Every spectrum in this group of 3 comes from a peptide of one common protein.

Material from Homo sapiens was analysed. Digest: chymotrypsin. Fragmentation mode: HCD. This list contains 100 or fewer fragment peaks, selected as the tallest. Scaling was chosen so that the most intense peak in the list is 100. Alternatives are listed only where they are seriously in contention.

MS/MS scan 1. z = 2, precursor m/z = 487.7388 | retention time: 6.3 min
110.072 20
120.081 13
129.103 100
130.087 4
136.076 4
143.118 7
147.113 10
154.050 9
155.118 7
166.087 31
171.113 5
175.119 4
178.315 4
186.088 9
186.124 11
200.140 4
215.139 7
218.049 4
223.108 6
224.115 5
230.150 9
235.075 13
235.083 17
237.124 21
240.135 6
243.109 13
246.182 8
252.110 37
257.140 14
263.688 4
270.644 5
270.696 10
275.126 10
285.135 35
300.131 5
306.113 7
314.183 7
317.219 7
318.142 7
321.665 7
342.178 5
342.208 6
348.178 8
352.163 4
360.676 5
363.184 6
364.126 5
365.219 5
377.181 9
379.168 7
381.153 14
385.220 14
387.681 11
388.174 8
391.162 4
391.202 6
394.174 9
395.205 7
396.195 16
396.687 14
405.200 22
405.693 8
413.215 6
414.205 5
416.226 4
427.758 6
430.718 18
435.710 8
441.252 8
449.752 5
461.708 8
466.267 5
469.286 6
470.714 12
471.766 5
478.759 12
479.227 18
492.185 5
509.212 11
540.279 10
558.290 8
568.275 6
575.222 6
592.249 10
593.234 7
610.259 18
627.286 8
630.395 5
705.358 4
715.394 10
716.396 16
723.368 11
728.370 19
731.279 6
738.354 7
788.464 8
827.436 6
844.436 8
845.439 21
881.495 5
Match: NHEQTKAF
Estimated confidence: 0.99
Matched peaks: 166.087 y1 | 237.124 y2 | 365.219 y3 | 466.267 y4 | 723.368 y6 | 430.718 y7^2 | 252.110 b2 | 381.153 b3 | 509.212 b4 | 610.259 b5 | 738.354 b6 | 405.200 b7^2 | 705.358 y6-18 | 235.083 b2-17 | 364.126 b3-17 | 492.185 b4-17 | 592.249 b5-18 | 593.234 b5-17 | 360.676 b6-18^2 | 396.195 b7-18^2 | 396.687 b7-17^2 | 224.115 a2 | 479.227 prec-17^2 | 110.072 imm. H | 120.081 imm. F

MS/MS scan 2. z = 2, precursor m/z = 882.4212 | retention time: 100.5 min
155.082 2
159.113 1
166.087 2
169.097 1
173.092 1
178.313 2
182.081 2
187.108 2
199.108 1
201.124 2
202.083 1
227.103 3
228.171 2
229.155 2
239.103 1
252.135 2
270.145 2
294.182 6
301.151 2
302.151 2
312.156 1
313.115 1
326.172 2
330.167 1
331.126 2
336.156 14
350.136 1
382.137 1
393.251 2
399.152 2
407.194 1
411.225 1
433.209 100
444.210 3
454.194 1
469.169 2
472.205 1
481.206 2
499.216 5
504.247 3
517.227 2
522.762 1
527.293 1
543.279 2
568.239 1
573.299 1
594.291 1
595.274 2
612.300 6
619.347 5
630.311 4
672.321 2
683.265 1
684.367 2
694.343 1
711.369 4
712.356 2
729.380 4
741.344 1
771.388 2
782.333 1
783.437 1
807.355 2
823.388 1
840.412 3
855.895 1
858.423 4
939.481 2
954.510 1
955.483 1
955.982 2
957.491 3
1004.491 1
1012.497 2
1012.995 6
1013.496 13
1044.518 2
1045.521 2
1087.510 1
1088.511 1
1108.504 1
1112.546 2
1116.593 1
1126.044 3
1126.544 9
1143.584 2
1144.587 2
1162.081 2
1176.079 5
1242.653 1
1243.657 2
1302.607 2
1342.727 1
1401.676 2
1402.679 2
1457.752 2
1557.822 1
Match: SVNSELVEVSESAPPGY
Estimated confidence: 0.99
Matched peaks: 182.081 y1 | 239.103 y2 | 336.156 y3 | 433.209 y4 | 504.247 y5 | 807.355 y8 | 187.108 b2 | 301.151 b3 | 517.227 b5 | 630.311 b6 | 729.380 b7 | 858.423 b8 | 957.491 b9 | 1044.518 b10 | 169.097 b2-18 | 499.216 b5-18 | 612.300 b6-18 | 711.369 b7-18 | 712.356 b7-17 | 840.412 b8-18 | 939.481 b9-18 | 159.113 a2 | 155.082 int(PG) | 202.083 int(NS) | 252.135 int(PPG) | 312.156 int(SEL-18) | 313.115 int(NSE-18) | 330.167 int(SEL) | 331.126 int(NSE) | 444.210 int(NSEL) | 1045.521 b10 isotope

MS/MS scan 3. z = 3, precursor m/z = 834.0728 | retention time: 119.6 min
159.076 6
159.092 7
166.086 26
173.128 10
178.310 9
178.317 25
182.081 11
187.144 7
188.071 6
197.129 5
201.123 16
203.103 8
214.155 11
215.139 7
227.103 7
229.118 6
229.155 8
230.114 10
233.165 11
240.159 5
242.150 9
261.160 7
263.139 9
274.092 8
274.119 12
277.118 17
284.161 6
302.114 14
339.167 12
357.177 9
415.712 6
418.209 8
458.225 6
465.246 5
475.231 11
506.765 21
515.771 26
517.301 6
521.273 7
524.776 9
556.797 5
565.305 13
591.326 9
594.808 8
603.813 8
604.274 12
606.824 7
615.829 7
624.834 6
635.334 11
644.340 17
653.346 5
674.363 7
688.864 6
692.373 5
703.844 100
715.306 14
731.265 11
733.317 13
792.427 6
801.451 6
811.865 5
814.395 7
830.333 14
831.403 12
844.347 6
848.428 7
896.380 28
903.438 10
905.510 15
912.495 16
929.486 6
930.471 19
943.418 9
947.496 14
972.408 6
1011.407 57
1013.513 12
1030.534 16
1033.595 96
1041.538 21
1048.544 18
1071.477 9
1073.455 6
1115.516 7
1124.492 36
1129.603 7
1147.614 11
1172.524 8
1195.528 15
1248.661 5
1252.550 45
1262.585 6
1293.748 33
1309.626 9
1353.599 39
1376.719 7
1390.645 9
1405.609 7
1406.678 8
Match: QIDPHSGLVTVTGALDYEEGHVY
Estimated confidence: 0.99
Matched peaks: 182.081 y1 | 418.209 y3 | 475.231 y4 | 604.274 y5 | 733.317 y6 | 896.380 y7 | 1011.407 y8 | 1124.492 y9 | 1195.528 y10 | 1252.550 y11 | 1353.599 y12 | 242.150 b2 | 357.177 b3 | 848.428 b8 | 947.496 b9 | 1048.544 b10 | 524.776 b10^2 | 1147.614 b11 | 1248.661 b12 | 624.834 b12^2 | 653.346 b13^2 | 1376.719 b14 | 688.864 b14^2 | 263.139 y2-18 | 715.306 y6-18 | 339.167 b3-18 | 831.403 b8-17 | 415.712 b8-18^2 | 929.486 b9-18 | 930.471 b9-17 | 465.246 b9-18^2 | 1030.534 b10-18 | 515.771 b10-18^2 | 1129.603 b11-18 | 565.305 b11-18^2 | 615.829 b12-18^2 | 644.340 b13-18^2 | 214.155 a2 | 159.076 int(TG) | 173.128 int(VT-28) | 201.123 int(VT) | 229.118 int(ID) | 230.114 int(TGA) | 591.326 int(PHSGLV)

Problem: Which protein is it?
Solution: Protocadherin-19 (PCDH19, Q8TAB3).

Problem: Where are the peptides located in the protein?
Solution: QIDPHSGLVTVTGALDYEEGHVY (290-312), SVNSELVEVSESAPPGY (350-366), NHEQTKAF (522-529).

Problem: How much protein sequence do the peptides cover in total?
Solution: A total of 48 of 1148 residues (4%).